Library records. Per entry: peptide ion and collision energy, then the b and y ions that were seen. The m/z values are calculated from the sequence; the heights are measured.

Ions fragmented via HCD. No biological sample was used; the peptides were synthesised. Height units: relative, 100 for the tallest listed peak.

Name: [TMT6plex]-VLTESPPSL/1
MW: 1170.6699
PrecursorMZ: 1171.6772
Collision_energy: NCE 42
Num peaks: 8
219.134 10 y2
316.187 32 y3
329.239 100 b1
413.239 26 y4
442.323 57 b2
543.370 40 b3
672.413 27 b4
759.445 6 b5

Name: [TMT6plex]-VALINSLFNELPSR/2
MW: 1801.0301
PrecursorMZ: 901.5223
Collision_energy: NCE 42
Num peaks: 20
175.119 51 y1
329.239 75 b1
359.204 36 y3
400.276 100 b2
472.288 42 y4
513.360 72 b3
601.330 7 y5
626.444 23 b4
715.373 7 y6
740.487 27 b5
827.519 21 b6
862.442 12 y7
940.603 11 b7
975.526 8 y8
1062.558 12 y9
1176.601 16 y10
1289.685 15 y11
1402.769 9 y12
1473.806 9 y13
1627.926 7 b13

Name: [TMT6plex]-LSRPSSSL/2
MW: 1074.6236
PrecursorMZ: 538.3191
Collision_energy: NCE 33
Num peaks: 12
132.102 36 y1
219.134 80 y2
306.166 11 y3
343.254 46 b1
385.740 16 b5^2
429.256 41 b6^2
430.286 16 b2
472.772 100 b7^2
490.251 68 y5
586.387 40 b3
646.352 5 y6
733.384 58 y7

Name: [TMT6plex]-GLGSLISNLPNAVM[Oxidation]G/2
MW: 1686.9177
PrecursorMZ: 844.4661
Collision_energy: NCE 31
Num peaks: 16
223.075 47 y2
322.143 17 y3
393.180 5 y4
400.276 4 b2
457.297 2 b3
544.329 7 b4
604.276 44 y6
657.413 24 b5
717.360 5 y7
770.497 38 b6
857.529 14 b7
971.572 58 b8
1084.656 100 b9
1295.752 6 b11
1366.789 11 b12
1465.858 8 b13

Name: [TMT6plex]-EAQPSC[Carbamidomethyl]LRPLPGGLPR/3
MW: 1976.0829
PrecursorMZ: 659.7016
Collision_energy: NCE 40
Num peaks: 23
175.119 53 y1
272.172 17 y2
298.679 5 y6^2
359.213 29 b1
385.256 3 y3
430.250 19 b2
499.299 3 y5
558.308 70 b3
586.308 13 b8^2
596.352 42 y6
618.356 3 y11^2
691.377 10 b10^2
709.436 8 y7
710.398 23 y13^2
742.393 11 b5
774.427 10 y14^2
796.924 34 b13^2
806.488 100 y8
809.946 25 y15^2
853.466 12 b14^2
901.993 8 b15^2
902.424 14 b6
1015.508 6 b7

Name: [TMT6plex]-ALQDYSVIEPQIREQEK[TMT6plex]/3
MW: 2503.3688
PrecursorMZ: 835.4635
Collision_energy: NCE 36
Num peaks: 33
301.207 50 b1
376.276 22 y1
414.291 30 b2
459.764 3 y5^2
505.318 8 y2
516.306 3 y6^2
542.350 18 b3
628.862 100 y8^2
633.377 11 y3
657.377 59 b4
693.383 5 y9^2
749.925 7 y10^2
762.419 13 y4
799.459 5 y11^2
820.440 13 b5
842.975 9 y12^2
871.986 3 b13^2
907.472 22 b6
918.521 3 y5
924.507 29 y13^2
936.507 1 b14^2
982.020 9 y14^2
1006.541 21 b7
1046.050 9 y15^2
1065.057 4 b16^2
1102.592 13 y16^2
1119.625 12 b8
1248.667 18 b9
1256.716 14 y8
1385.759 5 y9
1498.843 4 y10
1597.911 1 y11
1684.943 3 y12